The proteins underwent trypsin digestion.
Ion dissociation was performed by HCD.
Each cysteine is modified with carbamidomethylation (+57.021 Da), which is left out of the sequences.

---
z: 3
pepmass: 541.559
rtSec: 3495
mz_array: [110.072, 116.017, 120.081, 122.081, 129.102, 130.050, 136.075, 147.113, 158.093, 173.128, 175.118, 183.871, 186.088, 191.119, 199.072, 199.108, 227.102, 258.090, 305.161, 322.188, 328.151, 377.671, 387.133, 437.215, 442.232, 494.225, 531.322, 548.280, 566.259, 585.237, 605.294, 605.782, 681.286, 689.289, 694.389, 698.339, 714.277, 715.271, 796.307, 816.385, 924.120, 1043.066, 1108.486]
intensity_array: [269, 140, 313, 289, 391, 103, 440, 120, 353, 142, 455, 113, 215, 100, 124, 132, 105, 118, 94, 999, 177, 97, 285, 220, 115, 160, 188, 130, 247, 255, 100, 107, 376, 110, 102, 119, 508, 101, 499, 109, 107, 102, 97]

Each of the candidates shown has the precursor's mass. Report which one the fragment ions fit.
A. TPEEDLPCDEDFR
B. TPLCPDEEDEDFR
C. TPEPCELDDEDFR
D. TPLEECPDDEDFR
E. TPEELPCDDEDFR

Choice C (TPEPCELDDEDFR).

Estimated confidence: 99%
Marked peaks:
175.12	y1+
322.19	y2+
437.22	y3+
566.26	y4+
681.29	y5+
796.31	y6+
199.11	b2+
328.15	b3+
585.24	b5+
714.28	b6+
158.09	y1-NH3+
305.16	y2-NH3+
227.10	internal PE
258.09	internal PC
387.13	internal EPC
120.08	imm. F